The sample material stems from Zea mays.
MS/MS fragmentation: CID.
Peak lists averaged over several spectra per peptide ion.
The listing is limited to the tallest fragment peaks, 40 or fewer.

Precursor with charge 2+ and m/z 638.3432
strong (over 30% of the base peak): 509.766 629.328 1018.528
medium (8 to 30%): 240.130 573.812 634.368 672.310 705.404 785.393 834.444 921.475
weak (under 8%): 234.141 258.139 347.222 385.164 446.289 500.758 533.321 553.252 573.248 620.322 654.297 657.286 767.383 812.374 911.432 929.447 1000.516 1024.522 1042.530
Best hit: EKPSEATSVISK
Conf.: high
Other possibilities: nothing close
Chemical formula: C54H94N14O21
Explained intensity: 91%
Bonds covered: 10 of 11
Assignments: y2 = 234.141, y3 = 347.222, y4 = 446.289, y5 = 533.321, y6 = 634.368, y7 = 705.404, y8 = 834.444, y9 = 921.475, y10 = 1018.528, y10^2 = 509.766, y11^2 = 573.812, b2 = 258.139, b9 = 929.447, b10 = 1042.530, y10-H2O = 1000.516, y10-H2O^2 = 500.758, b2-H2O = 240.130, b5-H2O = 553.252, b8-H2O = 812.374, b9-H2O = 911.432, b10-H2O = 1024.522, prec-H2O^2 = 629.328, int(PSEA) = 385.164, int(PSEATS) = 573.248